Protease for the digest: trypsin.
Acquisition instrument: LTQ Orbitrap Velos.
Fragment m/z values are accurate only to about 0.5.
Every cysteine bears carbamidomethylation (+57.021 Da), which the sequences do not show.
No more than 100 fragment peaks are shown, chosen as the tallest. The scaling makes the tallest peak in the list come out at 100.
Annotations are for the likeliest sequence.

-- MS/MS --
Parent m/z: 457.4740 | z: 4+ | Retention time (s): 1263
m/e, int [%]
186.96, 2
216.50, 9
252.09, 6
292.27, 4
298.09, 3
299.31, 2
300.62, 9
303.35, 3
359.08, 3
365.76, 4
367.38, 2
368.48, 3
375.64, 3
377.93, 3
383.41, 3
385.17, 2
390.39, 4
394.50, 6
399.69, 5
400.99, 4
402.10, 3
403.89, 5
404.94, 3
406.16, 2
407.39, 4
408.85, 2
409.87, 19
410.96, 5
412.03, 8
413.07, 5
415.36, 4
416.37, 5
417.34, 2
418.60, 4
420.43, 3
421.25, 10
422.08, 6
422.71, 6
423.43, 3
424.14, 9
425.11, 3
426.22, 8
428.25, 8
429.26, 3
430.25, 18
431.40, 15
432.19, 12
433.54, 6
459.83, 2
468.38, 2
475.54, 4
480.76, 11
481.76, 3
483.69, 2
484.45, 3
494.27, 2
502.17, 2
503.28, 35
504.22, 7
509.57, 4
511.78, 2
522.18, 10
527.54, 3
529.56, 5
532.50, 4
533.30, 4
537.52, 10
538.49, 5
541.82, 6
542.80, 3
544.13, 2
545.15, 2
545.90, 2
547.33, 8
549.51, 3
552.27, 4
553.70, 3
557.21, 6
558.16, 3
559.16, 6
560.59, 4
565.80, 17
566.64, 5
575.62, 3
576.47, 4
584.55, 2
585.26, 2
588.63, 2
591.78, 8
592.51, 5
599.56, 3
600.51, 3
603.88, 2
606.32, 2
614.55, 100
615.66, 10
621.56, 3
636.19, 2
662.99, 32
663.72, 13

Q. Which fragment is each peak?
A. b3++ = 216.50, b5++ = 300.62, y11+++ = 409.87, y8++ = 480.76, b4+ = 503.28, b4+ iso1 = 504.22, y9++ = 537.52, y10++ = 565.80, y11++ = 614.55, y12++ = 662.99

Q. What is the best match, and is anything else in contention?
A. RQM(+15.99)APPGLVQSSCHSR
Certainty: 0.99

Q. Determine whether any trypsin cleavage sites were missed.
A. Cleavage was missed after R1, for a total of 1.

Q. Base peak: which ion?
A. For m/z 614.55, the assignment is y11++: the last 11 residues (PGLVQSSCHSR), charge 2+.

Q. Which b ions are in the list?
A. b3, b4 and b5.